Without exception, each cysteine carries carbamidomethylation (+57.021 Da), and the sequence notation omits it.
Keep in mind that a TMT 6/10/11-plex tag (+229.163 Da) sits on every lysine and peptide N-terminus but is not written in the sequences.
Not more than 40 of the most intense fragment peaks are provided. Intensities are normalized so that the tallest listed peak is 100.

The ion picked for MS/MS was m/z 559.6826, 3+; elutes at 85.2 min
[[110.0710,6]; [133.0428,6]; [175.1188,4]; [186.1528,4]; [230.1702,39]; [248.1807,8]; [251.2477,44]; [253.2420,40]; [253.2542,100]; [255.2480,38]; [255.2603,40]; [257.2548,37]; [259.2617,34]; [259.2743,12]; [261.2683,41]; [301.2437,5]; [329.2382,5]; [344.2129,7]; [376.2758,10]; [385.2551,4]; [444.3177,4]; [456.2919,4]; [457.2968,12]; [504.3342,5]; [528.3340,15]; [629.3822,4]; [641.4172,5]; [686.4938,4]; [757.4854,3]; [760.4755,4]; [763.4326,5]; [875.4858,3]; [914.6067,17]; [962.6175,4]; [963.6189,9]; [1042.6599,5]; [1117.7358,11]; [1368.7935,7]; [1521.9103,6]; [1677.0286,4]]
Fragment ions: intact tag 230.1702, a1 301.2437, b1 329.2382, y1 376.2758, y2 504.3342, b2 686.4938, y4 763.4326, b4 914.6067, b5 1042.6599, p 1677.0286
Proposed peptide: VKIDQMQK (90%)
Mods: only the fixed ones | Calculated mass: 1676.0263 Da | Precursor mass error: -0.2 ppm | Matched intensity: 16% | Cleavages seen: 6 of 7 | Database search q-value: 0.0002 | From protein: Eukaryotic translation initiation factor 3 subunit M (MGAL_10B009980, A0A8B6FAS4) | Species: Mytilus galloprovincialis

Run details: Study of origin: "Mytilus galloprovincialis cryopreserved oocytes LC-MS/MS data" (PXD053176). Sample organism: Mytilus galloprovincialis. Sample conditions: material: oocytes; multiplexed conditions: seawater control, DMSO 1.5 M, ethylene glycol 1.5 M, each cryoprotectant with flash freezing or monitored slow freezing; fraction: 7. Protease: trypsin. These spectra were measured on LTQ Orbitrap Elite.